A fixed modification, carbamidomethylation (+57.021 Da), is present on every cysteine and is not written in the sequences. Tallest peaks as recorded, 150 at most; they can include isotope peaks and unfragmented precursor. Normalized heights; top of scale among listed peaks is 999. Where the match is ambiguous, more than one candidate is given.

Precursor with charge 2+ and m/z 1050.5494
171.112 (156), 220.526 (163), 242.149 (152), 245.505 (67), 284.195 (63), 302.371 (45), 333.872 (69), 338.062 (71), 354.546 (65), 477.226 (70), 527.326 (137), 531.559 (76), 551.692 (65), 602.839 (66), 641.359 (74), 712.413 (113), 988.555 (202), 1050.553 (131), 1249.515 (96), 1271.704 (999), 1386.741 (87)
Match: VALQGNMDPSVLYANPAAIR
Reliability: probable
Modifications: none
Calculated mass: 2099.0834 Da
Cleavages seen: 7 of 19
Fragment ions:
1271.70: y12
988.56: y9
171.11: b2
242.15: int(LQ)
527.33: y5
1050.55: prec^2
712.41: y7
1386.74: y13
284.20: b3

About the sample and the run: Protein digestion was performed with trypsin. Instrument = Orbitrap Fusion. The software merged each recognised isotope cluster into one peak at charge 1.